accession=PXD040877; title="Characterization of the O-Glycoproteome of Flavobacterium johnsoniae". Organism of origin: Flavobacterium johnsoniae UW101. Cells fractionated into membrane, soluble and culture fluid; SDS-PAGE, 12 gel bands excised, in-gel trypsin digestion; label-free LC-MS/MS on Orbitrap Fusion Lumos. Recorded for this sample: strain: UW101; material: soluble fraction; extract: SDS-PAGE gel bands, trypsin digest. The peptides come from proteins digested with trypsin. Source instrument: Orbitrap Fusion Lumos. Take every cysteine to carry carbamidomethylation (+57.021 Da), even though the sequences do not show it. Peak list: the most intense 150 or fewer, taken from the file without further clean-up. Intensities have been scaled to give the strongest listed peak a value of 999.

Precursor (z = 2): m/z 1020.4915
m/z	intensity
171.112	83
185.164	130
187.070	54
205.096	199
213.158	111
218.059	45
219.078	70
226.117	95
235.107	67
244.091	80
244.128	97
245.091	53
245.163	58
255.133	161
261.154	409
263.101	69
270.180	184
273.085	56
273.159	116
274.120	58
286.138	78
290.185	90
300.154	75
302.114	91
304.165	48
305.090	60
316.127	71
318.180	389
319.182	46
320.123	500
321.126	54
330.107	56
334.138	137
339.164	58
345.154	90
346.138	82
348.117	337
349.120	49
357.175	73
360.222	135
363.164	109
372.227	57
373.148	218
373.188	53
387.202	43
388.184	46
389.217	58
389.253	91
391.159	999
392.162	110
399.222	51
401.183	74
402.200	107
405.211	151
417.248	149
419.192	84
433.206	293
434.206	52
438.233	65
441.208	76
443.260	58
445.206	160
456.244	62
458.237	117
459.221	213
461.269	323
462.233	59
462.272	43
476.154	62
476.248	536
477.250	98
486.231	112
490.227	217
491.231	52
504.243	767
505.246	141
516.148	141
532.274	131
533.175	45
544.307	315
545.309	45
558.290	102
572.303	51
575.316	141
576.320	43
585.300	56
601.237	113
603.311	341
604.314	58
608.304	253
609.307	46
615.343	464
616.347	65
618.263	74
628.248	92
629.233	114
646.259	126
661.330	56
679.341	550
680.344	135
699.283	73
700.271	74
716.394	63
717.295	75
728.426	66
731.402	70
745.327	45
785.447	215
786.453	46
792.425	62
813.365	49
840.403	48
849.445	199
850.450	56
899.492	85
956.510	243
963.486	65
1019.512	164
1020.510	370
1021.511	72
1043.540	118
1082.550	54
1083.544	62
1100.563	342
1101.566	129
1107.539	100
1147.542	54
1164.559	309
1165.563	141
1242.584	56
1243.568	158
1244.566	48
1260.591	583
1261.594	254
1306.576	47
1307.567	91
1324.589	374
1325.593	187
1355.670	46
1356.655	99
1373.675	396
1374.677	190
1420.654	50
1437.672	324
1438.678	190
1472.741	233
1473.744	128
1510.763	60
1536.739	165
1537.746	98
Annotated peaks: 391.159 is b4+; 504.243 is b5+; 1260.591 is y13-CH4SO+; 679.341 is y6+; 476.248 is a5+; 320.123 is internal DFG; 615.343 is y6-CH4SO+; 261.154 is y2+; 1373.675 is y14-CH4SO+; 318.180 is internal FGI; 1324.589 is y13+; 1100.563 is y12-CH4SO+; 603.311 is b6+; 1437.672 is y14+; 461.269 is y4+; 544.307 is y5-CH4SO+; 1164.559 is y12+; 433.206 is internal DFGI; 1261.594 is y13-CH4SO+ iso1; 608.304 is y5+; 956.510 is y10-CH4SO+; 1472.741 is y15-CH4SO+; 373.148 is b4-H2O+; 785.447 is y8-CH4SO+; 849.445 is y8+; 1438.678 is y14+ iso1; 1374.677 is y14-CH4SO+ iso1; 1325.593 is y13+ iso1; 270.180 is internal GIV; 1536.739 is y15+; 417.248 is internal FGIV; 575.316 is a6+; 1165.563 is y12+ iso1; 505.246 is b5+ iso1; 334.138 is b3+; 680.344 is y6+ iso1; 360.222 is y3+; 1101.566 is y12-CH4SO+ iso1; 1473.744 is y15-CH4SO+ iso1; 1043.540 is y11-CH4SO+; 486.231 is b5-H2O+; 392.162 is b4+ iso1; 363.164 is a4+; 1107.539 is y11+; 477.250 is a5+ iso1; 1537.746 is y15+ iso1; 244.128 is y2-NH3+; 1307.567 is y13-NH3+; 899.492 is y9-CH4SO+; 419.192 is internal AM[+15.9949]TV; 316.127 is b3-H2O+; 728.426 is y7-CH4SO+; 616.347 is y6-CH4SO+ iso1; 963.486 is y9+; 716.394 is b7+; 792.425 is y7+; 305.090 is internal CGS; 604.314 is b6+ iso1; 443.260 is y4-H2O+; 585.300 is b6-H2O+; 850.450 is y8+ iso1; 661.330 is y6-H2O+; 321.126 is internal DFG iso1; 1147.542 is y12-NH3+; 187.070 is b2+; 373.188 is internal VIC; 434.206 is internal DFGI iso1; 1420.654 is y14-NH3+; 1306.576 is y13-H2O+; 786.453 is y8-CH4SO+ iso1; 319.182 is internal FGI iso1; 609.307 is y5+ iso1; 545.309 is y5-CH4SO+ iso1; 576.320 is a6+ iso1; 462.272 is y4+ iso1
Interpretation: ADFGIVICGSGNGIAM[+15.9949]TVNK
Estimated probability: 99%
Modified residues: oxidation on M16
Intensity explained: 68%
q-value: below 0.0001
Source protein: Sugar-phosphate isomerase, RpiB/LacA/LacB family (Fjoh_1019, A5FL61)
Species: Flavobacterium johnsoniae
Residues whose order the peaks leave open: A1-D2, S10-G11, N19-K20